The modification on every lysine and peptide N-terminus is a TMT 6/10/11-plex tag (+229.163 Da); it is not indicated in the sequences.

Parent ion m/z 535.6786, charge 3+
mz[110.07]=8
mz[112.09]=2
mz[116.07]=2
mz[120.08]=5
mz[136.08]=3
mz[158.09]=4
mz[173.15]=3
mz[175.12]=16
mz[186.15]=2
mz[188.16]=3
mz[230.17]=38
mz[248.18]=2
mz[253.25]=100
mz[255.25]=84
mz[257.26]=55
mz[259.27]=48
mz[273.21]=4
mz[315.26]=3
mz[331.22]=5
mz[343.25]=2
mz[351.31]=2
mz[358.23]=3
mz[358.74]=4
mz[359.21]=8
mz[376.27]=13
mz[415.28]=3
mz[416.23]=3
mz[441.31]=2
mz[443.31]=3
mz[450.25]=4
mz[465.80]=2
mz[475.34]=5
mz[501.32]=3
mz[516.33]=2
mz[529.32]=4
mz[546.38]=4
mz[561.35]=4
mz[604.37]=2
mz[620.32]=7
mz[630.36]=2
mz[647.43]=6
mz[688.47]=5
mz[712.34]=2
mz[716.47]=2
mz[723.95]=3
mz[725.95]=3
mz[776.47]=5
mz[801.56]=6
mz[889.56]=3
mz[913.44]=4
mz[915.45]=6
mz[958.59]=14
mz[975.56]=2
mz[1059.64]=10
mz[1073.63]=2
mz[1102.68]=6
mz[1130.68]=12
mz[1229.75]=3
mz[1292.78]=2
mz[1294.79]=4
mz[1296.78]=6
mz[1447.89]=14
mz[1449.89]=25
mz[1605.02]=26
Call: EKIETAVK
Match probability: 0.99
Calculated monoisotopic mass: 1604.0117 Da | Precursor error: +1.4 ppm | Intensity explained: 27% | Bond coverage: 7 of 7 | Order not shown by the fragments: none
Ions assigned:
ion	m/z
y1	376.27
y2	475.34
y3	546.38
y4	647.43
y5	776.47
y6	889.56
b1	359.21
b2	716.47
b2++	358.74
b3++	415.28
b4	958.59
b5	1059.64
b6	1130.68
b7	1229.75
a1	331.22
a2	688.47
a3	801.56
precursor	1605.02
tag ion	230.17

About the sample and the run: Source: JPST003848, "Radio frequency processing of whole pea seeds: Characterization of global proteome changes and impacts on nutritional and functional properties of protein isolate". Source species: Lathyrus oleraceus subsp. oleraceus. Recorded for this sample: material: seed protein isolate. Enzyme used for proteolysis: trypsin. Mass spectrometer: Q Exactive.